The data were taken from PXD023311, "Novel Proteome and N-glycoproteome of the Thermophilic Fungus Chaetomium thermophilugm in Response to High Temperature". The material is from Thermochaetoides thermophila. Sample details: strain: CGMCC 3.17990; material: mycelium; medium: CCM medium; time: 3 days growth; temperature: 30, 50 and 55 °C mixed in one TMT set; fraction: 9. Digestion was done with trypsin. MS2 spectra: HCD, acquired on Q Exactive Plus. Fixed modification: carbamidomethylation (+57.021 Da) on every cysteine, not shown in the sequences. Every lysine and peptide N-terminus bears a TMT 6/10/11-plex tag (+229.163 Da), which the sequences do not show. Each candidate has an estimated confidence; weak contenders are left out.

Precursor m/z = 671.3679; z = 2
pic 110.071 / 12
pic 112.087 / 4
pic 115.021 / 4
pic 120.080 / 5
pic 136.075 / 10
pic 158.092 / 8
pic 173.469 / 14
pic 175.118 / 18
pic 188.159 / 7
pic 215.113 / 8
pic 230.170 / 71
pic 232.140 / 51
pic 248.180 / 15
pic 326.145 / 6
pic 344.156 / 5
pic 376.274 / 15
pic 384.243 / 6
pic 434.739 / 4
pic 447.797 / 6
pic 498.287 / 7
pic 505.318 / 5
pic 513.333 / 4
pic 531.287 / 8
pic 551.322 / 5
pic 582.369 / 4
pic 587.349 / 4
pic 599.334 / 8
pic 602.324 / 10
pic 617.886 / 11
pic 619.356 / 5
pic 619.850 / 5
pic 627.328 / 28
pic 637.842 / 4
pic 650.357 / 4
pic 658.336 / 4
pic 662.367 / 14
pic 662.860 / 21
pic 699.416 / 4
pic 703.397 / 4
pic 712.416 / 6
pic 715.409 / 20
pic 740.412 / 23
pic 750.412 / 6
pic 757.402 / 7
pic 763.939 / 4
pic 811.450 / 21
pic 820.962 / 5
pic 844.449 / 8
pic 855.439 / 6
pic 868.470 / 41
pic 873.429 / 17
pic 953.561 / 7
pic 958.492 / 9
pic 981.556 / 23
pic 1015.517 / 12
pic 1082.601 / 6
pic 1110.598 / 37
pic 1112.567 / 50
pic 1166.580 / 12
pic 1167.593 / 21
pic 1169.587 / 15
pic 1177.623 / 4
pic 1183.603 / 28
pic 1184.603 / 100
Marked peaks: y1+ +R 175.118, y2+ +G 232.140, y5+ +GLE 531.287, y6+ +A 602.324, y7+ +I 715.409, y8+ +E 844.449, y9+ +N 958.492, y10+ +G 1015.517, b2+ +PG 384.243, b3+ +N 498.287, b4+ +E 627.328, b5+ +I 740.412, b6+ +A 811.450, b7+ +G 868.470, b8+ +L 981.556, b9+ +E 1110.598, y1-NH3+ 158.092, y2-NH3+ 215.113, y3-NH3+ 344.156, a4+ 599.334, a5+ 712.416, a8+ 953.561, a9+ 1082.601, prec-H2O++ 662.367, prec-NH3++ 662.860, imm(R-NH3) 112.087, intact tag 230.170
Rank 1: PGNEIAGLEGR
ID confidence: secure, 99%
PTMs: only the fixed ones
Calculated monoisotopic mass: 1340.7251 Da
Precursor mass error: -2.9 ppm
From protein: Uracil catabolism protein (CTHT_0027580, G0S764)
Position in protein: 264-274
Taxon: Chaetomium thermophilum
Precursor neutral mass: 1340.721 Da
Order not shown by the fragments: none